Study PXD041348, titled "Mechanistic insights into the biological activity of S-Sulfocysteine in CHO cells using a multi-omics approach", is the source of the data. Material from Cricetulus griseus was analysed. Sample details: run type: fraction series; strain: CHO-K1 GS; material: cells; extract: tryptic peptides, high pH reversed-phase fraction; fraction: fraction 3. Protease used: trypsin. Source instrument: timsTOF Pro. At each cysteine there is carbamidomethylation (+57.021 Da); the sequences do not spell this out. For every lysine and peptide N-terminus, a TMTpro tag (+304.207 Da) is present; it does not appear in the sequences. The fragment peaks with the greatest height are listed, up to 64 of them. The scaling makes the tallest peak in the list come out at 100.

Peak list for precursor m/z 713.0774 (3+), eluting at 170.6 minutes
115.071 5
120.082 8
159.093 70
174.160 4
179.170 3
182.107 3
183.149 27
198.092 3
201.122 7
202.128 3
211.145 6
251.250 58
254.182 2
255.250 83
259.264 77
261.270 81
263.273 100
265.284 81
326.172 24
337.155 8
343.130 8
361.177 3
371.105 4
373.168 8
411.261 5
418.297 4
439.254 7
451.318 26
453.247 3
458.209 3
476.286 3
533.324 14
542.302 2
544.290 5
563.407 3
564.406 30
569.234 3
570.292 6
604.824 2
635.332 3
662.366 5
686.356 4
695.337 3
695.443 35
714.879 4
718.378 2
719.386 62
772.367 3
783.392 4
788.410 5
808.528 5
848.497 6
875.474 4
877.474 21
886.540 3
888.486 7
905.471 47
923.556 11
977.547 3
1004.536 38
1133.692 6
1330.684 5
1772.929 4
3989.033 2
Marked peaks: 451.318 = y1 +K; 564.406 = y2 +I; 695.443 = y3 +M; 808.528 = y4 +I; 923.556 = y5 +D; 1133.692 = y7 +PL; 418.297 = b1 +L; 533.324 = b2 +D; 662.366 = b3 +E; 719.386 = b4 +G; 905.471 = b5 +W; 1004.536 = b6 +V; 877.474 = a5; 326.172 = PLD internal; 439.254 = PLDI internal; 570.292 = PLDIM internal; 159.093 = imm(W)
Proposed peptide: LDEGWVPLDIMIK
ID confidence: 99%
Modified residues: only the fixed ones | Theoretical neutral mass: 2136.2150 Da | Matched intensity: 38% | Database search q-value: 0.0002 | Precursor neutral mass: 2136.210 Da